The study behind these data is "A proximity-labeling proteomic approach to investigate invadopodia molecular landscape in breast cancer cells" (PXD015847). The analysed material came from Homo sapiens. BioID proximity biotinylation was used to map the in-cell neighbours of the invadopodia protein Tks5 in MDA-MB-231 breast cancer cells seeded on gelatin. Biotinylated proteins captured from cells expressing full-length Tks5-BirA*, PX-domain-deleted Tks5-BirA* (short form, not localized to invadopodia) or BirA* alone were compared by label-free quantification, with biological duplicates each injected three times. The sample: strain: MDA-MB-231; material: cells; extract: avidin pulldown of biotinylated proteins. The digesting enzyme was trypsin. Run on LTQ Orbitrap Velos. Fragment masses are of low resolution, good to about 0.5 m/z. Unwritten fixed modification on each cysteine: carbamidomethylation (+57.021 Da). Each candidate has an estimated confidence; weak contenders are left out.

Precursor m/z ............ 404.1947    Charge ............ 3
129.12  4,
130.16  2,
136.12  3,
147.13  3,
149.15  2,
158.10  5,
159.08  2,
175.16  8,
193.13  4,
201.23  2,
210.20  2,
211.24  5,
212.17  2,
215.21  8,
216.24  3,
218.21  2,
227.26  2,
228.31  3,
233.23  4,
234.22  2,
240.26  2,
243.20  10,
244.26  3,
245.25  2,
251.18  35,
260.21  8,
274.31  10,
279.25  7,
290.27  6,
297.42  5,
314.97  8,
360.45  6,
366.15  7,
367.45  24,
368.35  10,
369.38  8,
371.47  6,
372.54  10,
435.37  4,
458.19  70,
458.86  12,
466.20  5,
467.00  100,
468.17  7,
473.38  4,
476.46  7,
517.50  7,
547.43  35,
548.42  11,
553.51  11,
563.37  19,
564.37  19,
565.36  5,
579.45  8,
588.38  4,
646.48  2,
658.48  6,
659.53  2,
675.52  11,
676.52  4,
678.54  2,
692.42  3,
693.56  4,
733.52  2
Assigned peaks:
136.12: imm Y
175.16: y1
251.18: a2
274.31: y2
279.25: b2
367.45: y6^2
467.00: y8^2
517.50: y4
646.48: y5
733.52: y6
Peptide call: DYQASEDKVR
Confidence: secure, 99%
Alternative assignments: -
Modifications: none | Theoretical neutral mass: 1209.5626 Da | Cleavages seen: 6 of 9 | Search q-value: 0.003 | Protein's organism: Homo sapiens